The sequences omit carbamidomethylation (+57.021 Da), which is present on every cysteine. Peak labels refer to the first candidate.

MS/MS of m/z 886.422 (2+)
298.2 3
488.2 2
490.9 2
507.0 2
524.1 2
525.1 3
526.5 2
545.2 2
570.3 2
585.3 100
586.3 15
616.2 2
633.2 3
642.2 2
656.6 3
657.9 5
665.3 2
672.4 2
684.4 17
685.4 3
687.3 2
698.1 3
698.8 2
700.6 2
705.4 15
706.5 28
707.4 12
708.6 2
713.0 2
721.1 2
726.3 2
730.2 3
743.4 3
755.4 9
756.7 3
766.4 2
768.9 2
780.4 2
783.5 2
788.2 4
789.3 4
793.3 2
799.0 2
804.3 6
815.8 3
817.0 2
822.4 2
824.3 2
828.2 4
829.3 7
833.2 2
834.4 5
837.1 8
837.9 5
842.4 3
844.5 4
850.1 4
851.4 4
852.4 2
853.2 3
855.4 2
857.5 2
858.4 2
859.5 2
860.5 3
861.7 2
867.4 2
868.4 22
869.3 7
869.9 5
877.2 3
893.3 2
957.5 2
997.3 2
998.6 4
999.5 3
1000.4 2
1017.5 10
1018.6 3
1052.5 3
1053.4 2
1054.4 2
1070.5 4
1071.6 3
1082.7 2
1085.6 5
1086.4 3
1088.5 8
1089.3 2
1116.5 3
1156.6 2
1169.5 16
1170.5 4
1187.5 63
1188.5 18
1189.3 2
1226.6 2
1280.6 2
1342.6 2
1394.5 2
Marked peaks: y5 488.2 | y6 585.3 | y6 13C 586.3 | y7 684.4 | y7 13C 685.4 | y8 755.4 | y19^2+ 837.1 | y11 998.6 | b12 1017.5 | b12 13C 1018.6 | b13-H2O 1070.5 | b13-H2O 13C 1071.6 | y12 1085.6 | b13 1088.5 | b13 13C 1089.3 | b14-H2O 1169.5 | b14-H2O 13C 1170.5 | b14 1187.5 | b14 13C 1188.5
Peptide matches: {"VMGAAADASDGAAVPANAGR": 0.99}
Formula: C71H118N24O27S
Calculated mass: 1770.8319 Da
Intensity explained: 51%
Cleavages seen: 7 of 19
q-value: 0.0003
Neutral mass: 1770.829 Da
Order not shown by the fragments: M2-A8, D10-A12, A16-R20

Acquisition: The protease here was trypsin. Ions fragmented via CID. MS2 resolution: low (0.5 m/z tolerance).